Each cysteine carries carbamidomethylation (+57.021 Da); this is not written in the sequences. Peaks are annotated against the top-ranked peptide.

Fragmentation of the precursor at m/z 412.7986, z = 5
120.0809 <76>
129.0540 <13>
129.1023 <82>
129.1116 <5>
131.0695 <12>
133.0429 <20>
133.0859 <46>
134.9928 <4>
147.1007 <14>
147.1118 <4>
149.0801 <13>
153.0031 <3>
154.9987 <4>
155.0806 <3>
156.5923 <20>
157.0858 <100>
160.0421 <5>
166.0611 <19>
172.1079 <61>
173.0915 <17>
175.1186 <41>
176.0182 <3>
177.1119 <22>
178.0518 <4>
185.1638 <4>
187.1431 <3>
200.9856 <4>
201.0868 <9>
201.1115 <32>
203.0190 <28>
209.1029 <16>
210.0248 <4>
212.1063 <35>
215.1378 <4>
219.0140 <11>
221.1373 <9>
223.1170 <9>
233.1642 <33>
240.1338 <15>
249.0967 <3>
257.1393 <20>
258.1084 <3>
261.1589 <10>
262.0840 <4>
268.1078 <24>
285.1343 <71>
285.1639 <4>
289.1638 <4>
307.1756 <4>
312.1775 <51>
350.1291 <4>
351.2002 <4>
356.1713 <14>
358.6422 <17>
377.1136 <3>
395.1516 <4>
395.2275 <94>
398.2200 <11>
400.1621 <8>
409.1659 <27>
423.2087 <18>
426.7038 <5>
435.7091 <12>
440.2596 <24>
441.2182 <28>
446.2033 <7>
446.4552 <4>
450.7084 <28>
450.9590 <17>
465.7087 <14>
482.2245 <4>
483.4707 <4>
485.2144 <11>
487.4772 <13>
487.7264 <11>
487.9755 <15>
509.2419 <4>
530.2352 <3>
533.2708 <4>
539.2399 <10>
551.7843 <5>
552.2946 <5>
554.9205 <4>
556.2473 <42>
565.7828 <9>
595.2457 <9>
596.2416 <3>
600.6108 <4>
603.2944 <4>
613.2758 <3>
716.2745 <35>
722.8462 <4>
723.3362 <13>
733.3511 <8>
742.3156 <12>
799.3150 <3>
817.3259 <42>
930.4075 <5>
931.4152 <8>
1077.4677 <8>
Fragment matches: 120.08: imm F | 129.11: imm R | 133.04: imm C(cam) | 156.59: y2(2+) | 175.12: y1 | 212.11: y3-H2O(2+) | 233.16: a2 | 261.16: b2 | 312.18: y2 | 350.13: y5-NH3(2+) | 356.17: int(FHA) | 358.64: y5(2+) | 377.11: int(TCD) | 398.22: b3 | 400.16: y6-H2O(2+) | 409.17: y6(2+) | 423.21: y3-H2O | 441.22: y3 | 465.71: y7(2+) | 485.21: int(FHAE) | 530.24: y8-H2O(2+) | 533.27: int(QEKF) | 539.24: y8(2+) | 554.92: y13(3+) | 556.25: y4 | 565.78: b9(2+) | 600.61: y14(3+) | 603.29: y9(2+) | 716.27: y5 | 799.32: y6-H2O | 817.33: y6 | 930.41: y7 | 1077.47: y8
Likeliest peptide: LFHAEQEKFLTCDEHR
Probability correct: 99%
Not ruled out: none close
Modifications: only the fixed ones; Calculated mass: 2058.9582 Da; Precursor mass error: -0.7 ppm; Share of listed intensity explained: 37%; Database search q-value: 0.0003; Species: Mus musculus; Residues the ladder does not order: L1-F2, A4-E7

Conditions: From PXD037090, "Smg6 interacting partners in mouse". Sample organism: Mus musculus. Experimental condition: material: testis lysate; treatment: immunoprecipitation with anti-SMG7. Proteolysis was carried out with trypsin. Spectra were recorded on LTQ Orbitrap Elite using HCD fragmentation.